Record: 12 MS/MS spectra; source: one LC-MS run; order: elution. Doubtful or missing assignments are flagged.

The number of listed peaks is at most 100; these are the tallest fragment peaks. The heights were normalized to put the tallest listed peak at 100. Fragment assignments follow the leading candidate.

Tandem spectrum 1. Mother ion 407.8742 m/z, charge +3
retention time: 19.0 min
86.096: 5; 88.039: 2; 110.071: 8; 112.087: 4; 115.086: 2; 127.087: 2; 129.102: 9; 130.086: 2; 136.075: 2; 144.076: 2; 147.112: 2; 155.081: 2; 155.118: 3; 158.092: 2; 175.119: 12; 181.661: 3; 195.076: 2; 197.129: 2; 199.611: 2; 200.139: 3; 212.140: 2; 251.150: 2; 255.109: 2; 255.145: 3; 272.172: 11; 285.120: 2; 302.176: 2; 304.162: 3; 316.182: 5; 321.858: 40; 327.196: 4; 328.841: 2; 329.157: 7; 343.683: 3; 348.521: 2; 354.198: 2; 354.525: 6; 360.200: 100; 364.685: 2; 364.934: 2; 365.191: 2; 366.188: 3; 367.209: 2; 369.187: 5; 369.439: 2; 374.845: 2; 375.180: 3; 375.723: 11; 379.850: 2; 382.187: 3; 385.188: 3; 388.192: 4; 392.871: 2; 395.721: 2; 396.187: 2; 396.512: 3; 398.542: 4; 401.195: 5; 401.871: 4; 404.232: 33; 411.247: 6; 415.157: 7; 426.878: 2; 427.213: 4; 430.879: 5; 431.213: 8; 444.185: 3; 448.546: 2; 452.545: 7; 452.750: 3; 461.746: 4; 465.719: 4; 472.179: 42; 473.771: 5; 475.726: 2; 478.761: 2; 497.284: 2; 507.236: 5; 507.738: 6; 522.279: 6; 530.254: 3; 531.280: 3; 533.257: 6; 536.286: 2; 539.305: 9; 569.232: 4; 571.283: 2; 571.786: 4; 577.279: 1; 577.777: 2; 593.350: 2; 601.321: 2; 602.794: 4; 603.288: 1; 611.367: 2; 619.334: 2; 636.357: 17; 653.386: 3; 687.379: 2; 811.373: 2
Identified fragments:
88.04  immonium D
112.09  immonium R-NH3
158.09  y1-NH3
175.12  y1
255.15  y2-NH3
272.17  y2
285.12  b5++
321.86  y8+++
327.20  y5++
329.16  internal-DRG
360.20  y9+++
367.21  y6-NH3++
375.72  y6++
395.72  y7-NH3++
401.87  p-H2O+++
404.23  y7++
411.25  y3-NH3
415.16  b3
444.19  a4
472.18  b4
473.77  y8-NH3++
475.73  b8++
531.28  y9-NH3++
539.31  y4-NH3
569.23  b5
636.36  y5-NH3
653.39  y5
Rank 1: [Formyl]-DDRGPPQRPR
Estimated confidence: 80%

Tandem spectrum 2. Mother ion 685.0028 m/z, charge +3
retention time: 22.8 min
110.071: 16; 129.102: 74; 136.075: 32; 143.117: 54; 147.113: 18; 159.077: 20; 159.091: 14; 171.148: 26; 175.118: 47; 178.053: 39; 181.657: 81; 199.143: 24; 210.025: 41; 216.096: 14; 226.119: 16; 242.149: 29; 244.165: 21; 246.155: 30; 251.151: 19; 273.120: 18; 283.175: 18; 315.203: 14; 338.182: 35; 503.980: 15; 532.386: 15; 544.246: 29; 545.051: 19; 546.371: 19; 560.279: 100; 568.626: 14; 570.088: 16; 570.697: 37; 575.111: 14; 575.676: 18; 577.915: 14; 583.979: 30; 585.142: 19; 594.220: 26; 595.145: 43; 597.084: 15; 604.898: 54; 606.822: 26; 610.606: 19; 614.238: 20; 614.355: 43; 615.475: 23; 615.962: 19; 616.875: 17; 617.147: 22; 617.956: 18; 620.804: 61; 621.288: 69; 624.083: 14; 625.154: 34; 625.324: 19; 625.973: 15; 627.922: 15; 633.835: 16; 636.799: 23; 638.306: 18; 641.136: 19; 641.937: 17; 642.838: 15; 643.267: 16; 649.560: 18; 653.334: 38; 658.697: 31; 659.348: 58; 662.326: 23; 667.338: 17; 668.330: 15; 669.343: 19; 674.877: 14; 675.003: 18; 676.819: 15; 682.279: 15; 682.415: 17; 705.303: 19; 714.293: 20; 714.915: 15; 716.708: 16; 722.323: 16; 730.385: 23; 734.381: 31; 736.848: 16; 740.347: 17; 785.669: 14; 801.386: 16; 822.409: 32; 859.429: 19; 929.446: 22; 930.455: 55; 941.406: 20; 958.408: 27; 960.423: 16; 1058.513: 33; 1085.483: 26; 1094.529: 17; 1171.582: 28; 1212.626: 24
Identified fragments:
175.12  y1
246.16  y2
560.28  y5
606.82  y12++
633.84  y13-NH3++
659.35  y6
730.39  y7
734.38  y15++
859.43  y8
930.46  y9
1212.63  y12
Rank 1: [Carbamidomethyl]-SPSQEPSAPGKAEAVGEQAR
Estimated confidence: 35%

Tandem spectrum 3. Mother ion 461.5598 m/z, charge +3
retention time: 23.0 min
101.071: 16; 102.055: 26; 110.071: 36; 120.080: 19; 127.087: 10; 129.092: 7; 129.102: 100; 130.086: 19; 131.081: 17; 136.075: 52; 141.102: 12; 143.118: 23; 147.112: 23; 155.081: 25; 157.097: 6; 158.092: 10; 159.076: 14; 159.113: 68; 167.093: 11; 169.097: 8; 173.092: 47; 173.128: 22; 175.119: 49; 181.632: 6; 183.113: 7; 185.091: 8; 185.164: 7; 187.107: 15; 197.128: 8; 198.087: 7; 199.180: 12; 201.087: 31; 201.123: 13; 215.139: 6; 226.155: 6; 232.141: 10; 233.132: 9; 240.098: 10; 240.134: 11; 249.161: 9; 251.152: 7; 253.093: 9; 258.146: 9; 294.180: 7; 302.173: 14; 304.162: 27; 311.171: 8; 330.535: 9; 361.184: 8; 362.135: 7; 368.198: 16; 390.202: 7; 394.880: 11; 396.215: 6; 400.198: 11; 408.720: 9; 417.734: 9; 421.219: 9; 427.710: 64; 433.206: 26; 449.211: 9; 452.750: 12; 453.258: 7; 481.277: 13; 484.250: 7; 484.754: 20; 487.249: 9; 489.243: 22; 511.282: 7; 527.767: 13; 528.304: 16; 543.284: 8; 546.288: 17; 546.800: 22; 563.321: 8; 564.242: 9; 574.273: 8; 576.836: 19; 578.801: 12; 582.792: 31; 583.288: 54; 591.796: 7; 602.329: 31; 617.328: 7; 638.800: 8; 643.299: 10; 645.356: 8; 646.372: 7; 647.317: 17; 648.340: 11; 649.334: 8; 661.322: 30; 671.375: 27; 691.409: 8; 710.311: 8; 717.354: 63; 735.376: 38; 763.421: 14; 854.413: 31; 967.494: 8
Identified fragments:
101.07  immonium Q
102.06  immonium E
110.07  immonium H
158.09  y1-NH3
173.09  a2
175.12  y1
201.09  b2
361.18  y2
427.71  y6++
484.25  y7++
489.24  y3
527.77  y8++
582.79  y9-H2O++
583.29  y9-NH3++
591.80  y9++
602.33  y4
647.32  y10-H2O++
717.35  y5
854.41  y6
967.49  y7
Rank 1: AEQSLHDLQE[Carbamidomethyl]R
Estimated confidence: 70%

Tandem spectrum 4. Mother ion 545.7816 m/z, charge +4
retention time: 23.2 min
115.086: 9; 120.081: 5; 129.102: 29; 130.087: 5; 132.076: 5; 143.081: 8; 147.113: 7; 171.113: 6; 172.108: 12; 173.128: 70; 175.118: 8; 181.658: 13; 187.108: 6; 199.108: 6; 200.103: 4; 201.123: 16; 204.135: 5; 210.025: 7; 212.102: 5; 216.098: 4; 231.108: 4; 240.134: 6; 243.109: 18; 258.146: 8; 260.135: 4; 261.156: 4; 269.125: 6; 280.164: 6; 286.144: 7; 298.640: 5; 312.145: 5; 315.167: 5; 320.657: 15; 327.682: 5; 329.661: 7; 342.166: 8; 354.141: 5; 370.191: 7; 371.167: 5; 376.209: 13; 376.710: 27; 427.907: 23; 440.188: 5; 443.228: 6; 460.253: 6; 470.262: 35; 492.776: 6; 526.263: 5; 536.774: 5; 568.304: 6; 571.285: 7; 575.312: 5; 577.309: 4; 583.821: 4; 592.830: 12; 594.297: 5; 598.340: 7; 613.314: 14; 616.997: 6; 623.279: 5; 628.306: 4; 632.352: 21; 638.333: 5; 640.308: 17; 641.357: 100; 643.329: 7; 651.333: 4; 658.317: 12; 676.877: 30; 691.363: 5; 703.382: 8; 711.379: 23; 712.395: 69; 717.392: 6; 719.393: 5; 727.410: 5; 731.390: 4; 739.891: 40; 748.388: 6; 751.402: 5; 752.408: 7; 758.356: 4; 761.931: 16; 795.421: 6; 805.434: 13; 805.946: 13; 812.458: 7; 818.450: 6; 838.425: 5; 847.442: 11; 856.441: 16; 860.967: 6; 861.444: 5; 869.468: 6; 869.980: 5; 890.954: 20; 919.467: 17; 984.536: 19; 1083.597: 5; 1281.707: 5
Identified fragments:
115.09  a2
129.10  y1-H2O
130.09  y1-NH3
143.08  b2
147.11  y1
212.10  b3-H2O
594.30  y17+++
613.31  y18+++
658.32  b13-H2O++
691.36  y7
731.39  y14-NH3++
739.89  y14++
748.39  y8
838.43  y16-H2O++
847.44  y9
890.95  y17++
919.47  y18++
Rank 1: AASLGSSQPSRPH[Carbamidomethyl]VGEAATATK
Estimated confidence: 20%
Other contenders: [Carbamidomethyl]-AASLGSSQPSRPHVGEAATATK, 10%
The fragments leave the site open.

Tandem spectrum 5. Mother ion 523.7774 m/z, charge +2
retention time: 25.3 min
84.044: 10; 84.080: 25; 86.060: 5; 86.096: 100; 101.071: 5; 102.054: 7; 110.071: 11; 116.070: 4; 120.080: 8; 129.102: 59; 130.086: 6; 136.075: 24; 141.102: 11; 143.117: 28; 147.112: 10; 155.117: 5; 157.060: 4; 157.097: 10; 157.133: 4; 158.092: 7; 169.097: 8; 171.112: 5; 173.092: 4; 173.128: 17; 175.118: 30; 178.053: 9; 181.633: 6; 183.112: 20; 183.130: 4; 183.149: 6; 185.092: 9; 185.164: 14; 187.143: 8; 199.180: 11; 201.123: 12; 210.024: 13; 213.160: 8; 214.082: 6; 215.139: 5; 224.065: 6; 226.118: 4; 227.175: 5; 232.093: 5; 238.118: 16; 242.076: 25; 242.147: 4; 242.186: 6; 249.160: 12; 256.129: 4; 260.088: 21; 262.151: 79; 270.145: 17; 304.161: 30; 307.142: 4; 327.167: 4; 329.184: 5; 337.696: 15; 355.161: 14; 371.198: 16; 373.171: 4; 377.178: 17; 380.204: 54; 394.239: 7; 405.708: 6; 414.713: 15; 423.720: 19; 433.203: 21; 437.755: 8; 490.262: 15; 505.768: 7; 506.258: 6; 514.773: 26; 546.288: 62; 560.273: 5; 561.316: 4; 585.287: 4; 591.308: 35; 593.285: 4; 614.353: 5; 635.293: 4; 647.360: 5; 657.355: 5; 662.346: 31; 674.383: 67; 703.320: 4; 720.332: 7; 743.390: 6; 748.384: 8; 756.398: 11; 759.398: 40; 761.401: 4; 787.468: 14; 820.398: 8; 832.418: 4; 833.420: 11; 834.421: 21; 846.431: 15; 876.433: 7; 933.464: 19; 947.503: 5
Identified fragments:
84.04  immonium E-H2O
84.08  immonium K-NH3
86.10  immonium L/I
102.05  immonium E
158.09  y1-NH3
175.12  y1
232.09  a3
242.08  b3-H2O
260.09  b3
304.16  y2
329.18  y5-NH3++
337.70  y5++
355.16  b4-H2O
373.17  b4
394.24  y6++
433.20  y3
437.76  y7++
514.77  p-H2O++
546.29  y4
614.35  b6
657.36  y5-NH3
674.38  y5
743.39  b7
787.47  y6
Rank 1: [Formyl]-GSSLKIEER
Estimated confidence: 65%
Other contenders: GS[Formyl]SLKIEER, 20%
The fragments leave the site open.

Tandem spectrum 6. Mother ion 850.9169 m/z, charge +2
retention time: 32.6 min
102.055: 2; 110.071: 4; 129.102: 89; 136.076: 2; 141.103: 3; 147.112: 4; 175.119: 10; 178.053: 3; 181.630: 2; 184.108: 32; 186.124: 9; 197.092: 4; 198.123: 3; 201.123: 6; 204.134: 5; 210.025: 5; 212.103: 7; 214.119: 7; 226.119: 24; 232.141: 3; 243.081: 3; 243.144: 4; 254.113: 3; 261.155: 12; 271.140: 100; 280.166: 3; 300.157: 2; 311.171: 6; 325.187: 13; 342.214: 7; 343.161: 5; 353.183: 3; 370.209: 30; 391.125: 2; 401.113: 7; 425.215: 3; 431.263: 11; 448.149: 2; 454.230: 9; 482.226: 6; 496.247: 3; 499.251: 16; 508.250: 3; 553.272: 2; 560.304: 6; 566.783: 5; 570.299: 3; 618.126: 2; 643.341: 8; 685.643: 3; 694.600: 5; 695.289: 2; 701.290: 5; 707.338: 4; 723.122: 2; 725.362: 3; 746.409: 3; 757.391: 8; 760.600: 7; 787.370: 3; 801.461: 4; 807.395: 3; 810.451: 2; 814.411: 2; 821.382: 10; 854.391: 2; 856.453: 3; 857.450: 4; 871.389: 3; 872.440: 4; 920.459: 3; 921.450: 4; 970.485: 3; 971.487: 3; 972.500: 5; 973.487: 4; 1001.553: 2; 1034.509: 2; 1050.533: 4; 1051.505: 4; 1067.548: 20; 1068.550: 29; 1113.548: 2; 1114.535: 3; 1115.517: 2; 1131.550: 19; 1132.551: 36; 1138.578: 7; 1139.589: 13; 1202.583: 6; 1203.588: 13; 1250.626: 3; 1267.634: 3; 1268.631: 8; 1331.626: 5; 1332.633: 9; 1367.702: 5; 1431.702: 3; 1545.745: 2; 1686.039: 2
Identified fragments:
102.06  immonium E
129.10  a1
147.11  y1
184.11  internal-PN-CO
186.12  y2-H2O
204.13  y2
212.10  internal-PN
214.12  internal-NV
243.14  a2
254.11  b2-NH3
261.16  y3
271.14  b2
300.16  internal-VEA
311.17  internal-PNV
342.21  a3
343.16  internal-NVE
353.18  b3-NH3
370.21  b3
425.22  internal-PNVN
431.26  y5
448.15  internal-NM[Oxidation]EG
482.23  b4-NH3
499.25  b4
560.30  y6
643.34  y7-CH4SO
701.29  internal-PNVNM[Oxidation]E
707.34  y7
821.38  y8
856.45  y9-CH4SO
920.46  y9
1067.55  y11-CH4SO
1113.55  y11-H2O
1131.55  y11
1138.58  y12-CH4SO
1202.58  y12
1267.63  y13-CH4SO
1331.63  y13
Rank 1: [Carbamidomethyl]-VNVEAPNVNM[Oxidation]EGLGGK
Estimated confidence: 70%

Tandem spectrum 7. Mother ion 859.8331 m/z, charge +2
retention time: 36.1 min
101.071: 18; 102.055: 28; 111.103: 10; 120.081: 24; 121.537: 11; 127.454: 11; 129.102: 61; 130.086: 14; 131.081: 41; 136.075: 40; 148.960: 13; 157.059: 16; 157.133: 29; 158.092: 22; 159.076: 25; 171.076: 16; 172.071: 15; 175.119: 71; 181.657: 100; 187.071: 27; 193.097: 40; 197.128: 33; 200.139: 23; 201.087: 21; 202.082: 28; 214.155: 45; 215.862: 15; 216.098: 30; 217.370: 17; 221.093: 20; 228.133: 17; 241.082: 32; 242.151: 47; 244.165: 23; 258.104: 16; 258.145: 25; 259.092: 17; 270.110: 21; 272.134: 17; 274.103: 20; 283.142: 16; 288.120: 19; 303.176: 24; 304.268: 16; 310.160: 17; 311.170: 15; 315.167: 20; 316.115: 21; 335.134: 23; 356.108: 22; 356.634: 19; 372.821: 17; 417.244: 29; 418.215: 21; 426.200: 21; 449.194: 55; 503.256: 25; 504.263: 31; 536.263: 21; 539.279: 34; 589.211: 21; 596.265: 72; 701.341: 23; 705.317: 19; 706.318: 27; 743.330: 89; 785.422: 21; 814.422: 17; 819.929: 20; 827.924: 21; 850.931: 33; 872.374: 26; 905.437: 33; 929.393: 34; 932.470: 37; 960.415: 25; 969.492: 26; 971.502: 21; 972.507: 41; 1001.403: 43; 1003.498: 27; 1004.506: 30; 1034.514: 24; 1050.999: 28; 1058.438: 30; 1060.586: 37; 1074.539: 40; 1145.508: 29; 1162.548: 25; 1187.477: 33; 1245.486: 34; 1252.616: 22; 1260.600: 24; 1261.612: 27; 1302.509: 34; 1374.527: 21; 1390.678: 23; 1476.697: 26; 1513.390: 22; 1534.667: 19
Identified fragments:
102.06  immonium E
120.08  immonium F
131.08  a2
158.09  y1-NH3
159.08  b2
175.12  y1
270.11  b3-H2O
272.13  y2-NH3
288.12  b3
316.12  internal-GEE
449.19  y3
596.27  y4
743.33  y5
929.39  y6
1058.44  y7
1187.48  y8
1302.51  y9
Rank 1: TGEEDEEE[Carbamidomethyl]FFC[Carbamidomethyl]NR
Estimated confidence: 25%
Other contenders: TGEEDEE[Carbamidomethyl]EFFC[Carbamidomethyl]NR, 25%; TGEEDE[Carbamidomethyl]EEFFC[Carbamidomethyl]NR, 20%
The fragments leave the site open.

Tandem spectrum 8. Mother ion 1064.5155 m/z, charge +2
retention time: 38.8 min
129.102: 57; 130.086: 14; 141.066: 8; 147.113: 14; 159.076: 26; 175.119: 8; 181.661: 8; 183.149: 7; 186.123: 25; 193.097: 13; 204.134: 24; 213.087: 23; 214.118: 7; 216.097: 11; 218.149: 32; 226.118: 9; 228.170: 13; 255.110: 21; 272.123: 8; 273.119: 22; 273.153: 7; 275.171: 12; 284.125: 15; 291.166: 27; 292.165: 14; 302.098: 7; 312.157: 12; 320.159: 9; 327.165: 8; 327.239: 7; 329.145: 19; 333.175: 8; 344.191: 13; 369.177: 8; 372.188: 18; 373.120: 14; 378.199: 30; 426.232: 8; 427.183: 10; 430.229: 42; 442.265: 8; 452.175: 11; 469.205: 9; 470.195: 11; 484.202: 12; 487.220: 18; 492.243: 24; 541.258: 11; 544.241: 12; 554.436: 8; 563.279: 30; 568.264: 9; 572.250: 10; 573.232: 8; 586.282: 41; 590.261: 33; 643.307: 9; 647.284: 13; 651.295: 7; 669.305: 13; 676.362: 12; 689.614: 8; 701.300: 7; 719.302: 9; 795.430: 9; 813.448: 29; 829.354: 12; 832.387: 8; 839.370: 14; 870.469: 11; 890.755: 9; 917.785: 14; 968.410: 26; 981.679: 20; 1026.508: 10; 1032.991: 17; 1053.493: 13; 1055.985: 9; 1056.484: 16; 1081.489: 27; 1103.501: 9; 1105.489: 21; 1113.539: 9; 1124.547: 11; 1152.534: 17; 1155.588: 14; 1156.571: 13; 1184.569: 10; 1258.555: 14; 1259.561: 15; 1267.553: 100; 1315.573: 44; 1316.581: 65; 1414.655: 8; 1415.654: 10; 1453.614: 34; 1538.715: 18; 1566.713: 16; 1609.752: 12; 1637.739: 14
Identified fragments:
129.10  y1-H2O
130.09  y1-NH3
141.07  b2-H2O
147.11  y1
159.08  b2
218.15  y2
255.11  b3-H2O
273.12  b3
284.13  internal-PDA
312.16  internal-VPD
327.24  internal-VKV
329.15  internal-NVD
333.18  y3
344.19  a4
372.19  b4
373.12  internal-C[Carbamidomethyl]PD
430.23  y4
442.27  internal-VDVK
469.21  b5-H2O
484.20  internal-PDVD[Carbamidomethyl]
487.22  b5
572.25  y5-H2O
573.23  y5-NH3
586.28  b6
590.26  y5
719.30  y6
795.43  b8-H2O
813.45  b8
832.39  y7
1103.50  y9
1315.57  y11
1316.58  y11 M+1
1414.66  y12
1415.65  y12 M+1
Rank 1: GTNVDVKVPDVD[Carbamidomethyl]LEC[Carbamidomethyl]PDAK
Estimated confidence: 70%

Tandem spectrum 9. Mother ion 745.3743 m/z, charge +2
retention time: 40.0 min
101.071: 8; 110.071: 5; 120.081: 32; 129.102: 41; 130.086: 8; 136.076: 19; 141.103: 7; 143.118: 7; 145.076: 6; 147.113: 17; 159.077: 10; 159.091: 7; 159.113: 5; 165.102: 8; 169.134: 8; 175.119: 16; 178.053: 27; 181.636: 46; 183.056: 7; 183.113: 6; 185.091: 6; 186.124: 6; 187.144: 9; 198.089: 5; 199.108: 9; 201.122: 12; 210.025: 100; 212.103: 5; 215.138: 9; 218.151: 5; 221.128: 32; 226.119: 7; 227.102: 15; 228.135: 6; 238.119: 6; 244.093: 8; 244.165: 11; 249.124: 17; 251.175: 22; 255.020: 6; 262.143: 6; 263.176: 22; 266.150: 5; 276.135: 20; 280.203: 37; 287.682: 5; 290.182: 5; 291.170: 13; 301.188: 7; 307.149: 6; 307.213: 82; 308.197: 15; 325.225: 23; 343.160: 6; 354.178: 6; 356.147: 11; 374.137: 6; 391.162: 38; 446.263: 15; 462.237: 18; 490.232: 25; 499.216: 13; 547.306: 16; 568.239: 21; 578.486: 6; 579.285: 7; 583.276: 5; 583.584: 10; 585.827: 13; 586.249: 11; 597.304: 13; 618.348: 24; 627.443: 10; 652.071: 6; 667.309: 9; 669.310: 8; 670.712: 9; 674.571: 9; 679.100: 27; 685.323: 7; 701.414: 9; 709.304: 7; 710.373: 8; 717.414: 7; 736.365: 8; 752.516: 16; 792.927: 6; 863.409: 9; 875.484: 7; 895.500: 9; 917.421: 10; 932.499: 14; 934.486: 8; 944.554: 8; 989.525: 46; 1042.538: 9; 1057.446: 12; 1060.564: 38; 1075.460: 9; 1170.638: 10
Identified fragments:
129.10  y1-H2O
130.09  y1-NH3
147.11  y1
244.09  b3
262.14  y2
446.26  y4
547.31  y5
618.35  y6
717.41  y7
875.48  y9
932.50  y10
989.53  y11
1060.56  y12
Rank 1: GGESVAGGGTVATALDK
Estimated confidence: 90%
Matched intensity: 17%
Bond coverage: 11 of 16
Order taken from the database: G1-E3, S4-V5, G9-T10, A14-L15

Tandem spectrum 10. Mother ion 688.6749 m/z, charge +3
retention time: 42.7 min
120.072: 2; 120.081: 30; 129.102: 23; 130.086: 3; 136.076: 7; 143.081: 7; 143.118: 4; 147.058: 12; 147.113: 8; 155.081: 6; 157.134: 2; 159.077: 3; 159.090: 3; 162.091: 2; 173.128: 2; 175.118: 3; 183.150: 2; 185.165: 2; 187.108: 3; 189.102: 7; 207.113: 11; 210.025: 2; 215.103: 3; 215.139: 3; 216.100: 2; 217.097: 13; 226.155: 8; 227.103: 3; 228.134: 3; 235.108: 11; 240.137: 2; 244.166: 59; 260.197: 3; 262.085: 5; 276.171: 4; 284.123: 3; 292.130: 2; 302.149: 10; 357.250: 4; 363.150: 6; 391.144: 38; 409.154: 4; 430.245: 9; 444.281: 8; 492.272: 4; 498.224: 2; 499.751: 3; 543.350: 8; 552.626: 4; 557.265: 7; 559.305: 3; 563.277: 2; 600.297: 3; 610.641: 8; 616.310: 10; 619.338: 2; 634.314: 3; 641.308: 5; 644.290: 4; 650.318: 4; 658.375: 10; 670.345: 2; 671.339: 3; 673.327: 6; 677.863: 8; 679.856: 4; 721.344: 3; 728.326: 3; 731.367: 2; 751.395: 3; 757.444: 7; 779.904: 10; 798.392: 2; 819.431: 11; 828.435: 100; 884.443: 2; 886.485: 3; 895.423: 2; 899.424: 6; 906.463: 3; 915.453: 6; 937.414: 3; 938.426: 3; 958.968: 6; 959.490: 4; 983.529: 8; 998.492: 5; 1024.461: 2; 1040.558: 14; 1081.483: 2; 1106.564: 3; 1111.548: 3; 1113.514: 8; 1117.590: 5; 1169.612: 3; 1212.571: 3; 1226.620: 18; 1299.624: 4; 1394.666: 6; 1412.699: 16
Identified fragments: none made
Rank 1: no confident match

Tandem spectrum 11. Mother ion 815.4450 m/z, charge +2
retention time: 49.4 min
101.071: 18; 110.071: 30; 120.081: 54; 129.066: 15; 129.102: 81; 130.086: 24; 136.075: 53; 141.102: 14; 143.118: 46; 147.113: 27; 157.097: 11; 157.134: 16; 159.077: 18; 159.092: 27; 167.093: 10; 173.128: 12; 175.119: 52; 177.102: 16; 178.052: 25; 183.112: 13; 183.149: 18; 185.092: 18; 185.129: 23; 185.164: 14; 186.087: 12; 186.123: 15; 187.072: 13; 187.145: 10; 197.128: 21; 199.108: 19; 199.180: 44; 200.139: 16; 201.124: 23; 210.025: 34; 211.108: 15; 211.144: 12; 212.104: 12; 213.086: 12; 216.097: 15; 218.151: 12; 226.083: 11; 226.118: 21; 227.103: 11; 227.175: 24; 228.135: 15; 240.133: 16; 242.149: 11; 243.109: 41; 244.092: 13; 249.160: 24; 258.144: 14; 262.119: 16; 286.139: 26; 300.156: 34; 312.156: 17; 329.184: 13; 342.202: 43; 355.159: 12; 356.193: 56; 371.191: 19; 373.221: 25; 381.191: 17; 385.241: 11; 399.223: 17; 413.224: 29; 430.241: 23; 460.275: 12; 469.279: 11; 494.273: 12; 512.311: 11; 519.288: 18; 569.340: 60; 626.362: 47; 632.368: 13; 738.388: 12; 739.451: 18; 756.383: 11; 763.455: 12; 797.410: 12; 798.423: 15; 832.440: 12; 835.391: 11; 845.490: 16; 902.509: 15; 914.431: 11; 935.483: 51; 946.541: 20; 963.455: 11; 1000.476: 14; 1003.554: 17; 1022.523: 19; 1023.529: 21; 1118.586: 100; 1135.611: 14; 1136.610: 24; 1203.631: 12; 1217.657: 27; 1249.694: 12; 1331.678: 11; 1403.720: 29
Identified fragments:
136.08  immonium Y
175.12  y1
199.18  a2
227.18  b2
286.14  internal-DAV
300.16  internal-LDA
342.20  b3
356.19  y3-NH3
373.22  y3
399.22  internal-LDAV
512.31  b5
569.34  y5
845.49  y7
946.54  y8
1118.59  y9
1217.66  y10
1403.72  y12
Rank 1: LLDAVD[Carbamidomethyl]TYIPVPTR
Estimated confidence: 30%

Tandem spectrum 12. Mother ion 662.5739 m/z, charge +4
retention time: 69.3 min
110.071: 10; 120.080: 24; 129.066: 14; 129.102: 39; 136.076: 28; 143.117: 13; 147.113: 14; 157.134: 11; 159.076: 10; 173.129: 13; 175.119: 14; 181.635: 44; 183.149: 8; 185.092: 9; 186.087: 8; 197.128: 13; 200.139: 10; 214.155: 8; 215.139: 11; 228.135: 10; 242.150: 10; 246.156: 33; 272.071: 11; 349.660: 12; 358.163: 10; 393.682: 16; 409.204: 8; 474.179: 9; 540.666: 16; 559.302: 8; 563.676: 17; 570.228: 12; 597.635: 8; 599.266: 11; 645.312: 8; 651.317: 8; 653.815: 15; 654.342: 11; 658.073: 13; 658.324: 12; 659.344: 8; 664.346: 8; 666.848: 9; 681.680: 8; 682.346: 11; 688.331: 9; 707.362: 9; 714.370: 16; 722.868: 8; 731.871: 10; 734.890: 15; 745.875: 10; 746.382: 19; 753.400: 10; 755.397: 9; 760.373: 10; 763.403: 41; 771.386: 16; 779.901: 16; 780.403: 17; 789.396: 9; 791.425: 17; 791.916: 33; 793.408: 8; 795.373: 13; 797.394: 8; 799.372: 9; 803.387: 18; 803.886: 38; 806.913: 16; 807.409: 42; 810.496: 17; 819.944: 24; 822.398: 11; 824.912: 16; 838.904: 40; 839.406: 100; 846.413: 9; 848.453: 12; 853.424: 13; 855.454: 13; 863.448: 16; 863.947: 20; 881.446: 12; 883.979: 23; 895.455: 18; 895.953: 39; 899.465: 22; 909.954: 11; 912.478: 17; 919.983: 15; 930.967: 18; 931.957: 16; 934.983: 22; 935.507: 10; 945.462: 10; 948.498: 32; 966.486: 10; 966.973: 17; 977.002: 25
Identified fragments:
175.12  y1
246.16  y2
272.07  b2-NH3
474.18  b4
658.07  p-NH3++++
658.32  p-NH3++++ M+1
745.88  y13++
746.38  y13++ M+1
771.39  y14-CH4SO++
803.39  y14++
803.89  y14++ M+1
806.91  y15-CH4SO++
807.41  y15-CH4SO++ M+1
838.90  y15++
839.41  y15++ M+1
863.45  y16-CH4SO++
863.95  y16-CH4SO++ M+1
895.46  y16++
895.95  y16++ M+1
930.97  y17++
966.49  y18++
Rank 1: QC[Carbamidomethyl]ANLQAAIADAEQRGEM[Oxidation]ALKDAR isolated at M+1
Estimated confidence: 90%
Matched intensity: 31%
Bond coverage: 9 of 23
Order taken from the database: Q1-N4, L5-Q6, A12-D22

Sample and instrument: The sample was sourced from Mus musculus. The sample: material: keratinocytes; genotype: Cre-inducible TurboID-MAP3K1 transgenic. The digesting enzyme was trypsin. Precursors were fragmented using HCD; instrument: Orbitrap Eclipse.